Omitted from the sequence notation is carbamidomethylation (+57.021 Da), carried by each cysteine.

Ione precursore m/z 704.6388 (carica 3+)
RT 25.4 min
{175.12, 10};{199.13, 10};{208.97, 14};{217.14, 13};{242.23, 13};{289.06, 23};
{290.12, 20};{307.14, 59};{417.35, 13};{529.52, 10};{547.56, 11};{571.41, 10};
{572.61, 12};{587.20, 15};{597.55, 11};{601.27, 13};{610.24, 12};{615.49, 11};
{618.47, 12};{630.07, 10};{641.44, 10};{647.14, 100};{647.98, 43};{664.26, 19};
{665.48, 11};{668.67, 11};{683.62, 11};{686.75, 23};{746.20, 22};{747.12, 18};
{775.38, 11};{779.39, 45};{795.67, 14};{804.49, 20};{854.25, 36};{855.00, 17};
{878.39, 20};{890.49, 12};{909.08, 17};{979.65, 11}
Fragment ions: 307.14 is y2 | 854.25 is b16^2 | 804.49 is b15^2 | 217.14 is b2 | 417.35 is b4 | 890.49 is b8 | 775.38 is b7 | 630.07 is b12-H2O^2 | 199.13 is b2-H2O
Interpretation: DTLSKDDDGNSKESDVVCQ (good)
Modifications: only the fixed ones; Molecular formula: C82H134N24O39S; Calculated monoisotopic mass: 2110.8961 Da; Precursor error: -0.7 ppm; Explained intensity: 24%; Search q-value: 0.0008; Protein: Translation initiation factor IF-3, mitochondrial (Mtif3, Q9CZD5); Position in protein: 258-276; Protein's organism: Mus musculus; Neutral mass: 2110.895 Da; Order not shown by the fragments: D1-T2, L3-S4, K5-D7, G9-D15, C18-Q19

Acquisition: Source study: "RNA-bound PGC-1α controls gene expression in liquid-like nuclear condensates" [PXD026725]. Organism: Mus musculus. Protein digestion was performed with trypsin. Fragment masses are of low resolution, good to about 0.5 m/z.